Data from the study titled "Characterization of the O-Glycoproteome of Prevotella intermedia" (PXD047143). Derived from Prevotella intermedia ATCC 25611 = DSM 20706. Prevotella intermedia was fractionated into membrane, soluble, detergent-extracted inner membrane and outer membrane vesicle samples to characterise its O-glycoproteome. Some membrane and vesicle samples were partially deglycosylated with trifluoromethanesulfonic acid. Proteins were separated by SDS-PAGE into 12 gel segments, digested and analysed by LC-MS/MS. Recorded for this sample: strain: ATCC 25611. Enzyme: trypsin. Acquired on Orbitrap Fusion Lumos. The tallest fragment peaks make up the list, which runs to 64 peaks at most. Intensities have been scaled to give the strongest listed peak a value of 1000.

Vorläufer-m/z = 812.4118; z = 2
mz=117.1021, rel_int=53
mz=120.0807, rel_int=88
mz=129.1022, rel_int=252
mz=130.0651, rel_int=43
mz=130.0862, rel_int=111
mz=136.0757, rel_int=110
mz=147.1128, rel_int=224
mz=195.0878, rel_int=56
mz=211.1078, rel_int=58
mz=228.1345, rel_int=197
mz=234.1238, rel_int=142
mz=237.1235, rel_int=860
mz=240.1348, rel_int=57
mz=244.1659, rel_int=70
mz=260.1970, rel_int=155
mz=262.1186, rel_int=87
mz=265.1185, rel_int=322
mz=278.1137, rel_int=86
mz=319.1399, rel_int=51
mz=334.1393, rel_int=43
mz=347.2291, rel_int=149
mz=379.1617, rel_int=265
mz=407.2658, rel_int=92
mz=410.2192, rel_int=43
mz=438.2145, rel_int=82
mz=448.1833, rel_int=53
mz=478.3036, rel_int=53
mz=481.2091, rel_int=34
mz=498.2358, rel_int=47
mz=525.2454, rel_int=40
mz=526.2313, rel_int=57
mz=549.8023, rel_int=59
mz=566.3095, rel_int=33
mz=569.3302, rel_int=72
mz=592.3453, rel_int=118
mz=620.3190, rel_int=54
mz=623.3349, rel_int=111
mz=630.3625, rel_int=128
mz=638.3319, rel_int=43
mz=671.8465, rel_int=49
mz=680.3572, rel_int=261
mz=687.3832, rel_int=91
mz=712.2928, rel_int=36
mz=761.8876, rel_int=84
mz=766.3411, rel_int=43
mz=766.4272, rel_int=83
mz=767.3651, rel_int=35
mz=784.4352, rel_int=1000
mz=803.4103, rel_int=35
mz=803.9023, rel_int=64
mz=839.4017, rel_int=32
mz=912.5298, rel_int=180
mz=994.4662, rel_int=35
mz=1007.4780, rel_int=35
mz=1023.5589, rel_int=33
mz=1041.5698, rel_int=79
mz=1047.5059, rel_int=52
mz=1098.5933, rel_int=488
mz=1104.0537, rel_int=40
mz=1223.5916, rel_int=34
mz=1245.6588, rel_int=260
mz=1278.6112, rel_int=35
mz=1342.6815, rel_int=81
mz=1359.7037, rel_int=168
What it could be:
1) TYNFGEKPGPWSLK	firm
Monoisotopic mass: 1622.8093 Da
Cleavages seen: 12 of 13
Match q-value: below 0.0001
Measured neutral mass: 1622.809 Da
Assigned peaks: 784.44 = y7 | 237.12 = a2 | 1098.59 = y10 | 265.12 = b2 | 379.16 = b3 | 680.36 = y12++ | 1245.66 = y11 | 129.10 = y1-H2O | 147.11 = y1 | 912.53 = y8 | 1359.70 = y12 | 260.20 = y2 | 347.23 = y3 | 234.12 = NF-CO internal | 630.36 = y5 | 623.33 = y11++ | 130.09 = y1-NH3 | 136.08 = imm(Y) | 687.38 = y6 | 120.08 = imm(F) | 262.12 = NF internal | 278.11 = YN internal | 761.89 = y13++ | 766.43 = y7-H2O | 438.21 = PGPW internal | 1342.68 = y12-NH3 | 1041.57 = y9 | 803.90 = precursor-NH3++ | 549.80 = y10++ | 526.23 = b4 | 448.18 = NFGE internal | 319.14 = NFG internal | 671.85 = y12-NH3++ | 498.24 = a4 | 638.33 = PGPWSL internal | 334.14 = FGE internal | 525.25 = PGPWS internal | 712.29 = b6 | 994.47 = b9 | 803.41 = precursor-H2O++ | 1023.56 = y9-H2O